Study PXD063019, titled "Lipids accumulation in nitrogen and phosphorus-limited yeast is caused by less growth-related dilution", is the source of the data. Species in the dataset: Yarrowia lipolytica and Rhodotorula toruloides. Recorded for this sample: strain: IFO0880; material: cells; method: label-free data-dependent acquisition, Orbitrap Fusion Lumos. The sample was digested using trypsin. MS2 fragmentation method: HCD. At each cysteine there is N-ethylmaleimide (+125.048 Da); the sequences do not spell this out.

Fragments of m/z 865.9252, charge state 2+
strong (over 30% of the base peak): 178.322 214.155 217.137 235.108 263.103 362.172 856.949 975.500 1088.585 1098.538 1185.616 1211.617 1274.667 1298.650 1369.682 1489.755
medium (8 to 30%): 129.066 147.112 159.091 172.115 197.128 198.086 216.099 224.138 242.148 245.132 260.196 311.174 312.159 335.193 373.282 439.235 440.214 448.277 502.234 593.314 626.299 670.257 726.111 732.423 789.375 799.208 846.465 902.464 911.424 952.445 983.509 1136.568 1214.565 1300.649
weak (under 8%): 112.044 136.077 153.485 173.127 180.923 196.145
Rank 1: DFVASIDGTTFEISTK
Reliability: high, 99%
Runners-up: none close
Modifications: none
Explained intensity: 33%
Bonds covered: 9 of 15
Observed mass: 1729.836 Da
Residues whose order the peaks leave open: D1-F2, G8-E12, S14-T15
Assignments:
147.112: y1 +K
335.193: y3 +ST
448.277: y4 +I
983.509: y9
1098.538: y10 +D
1211.617: y11 +I
1298.650: y12 +S
1369.682: y13 +A
263.103: b2 +DF
362.172: b3 +V
502.234: b5-H2O
235.108: a2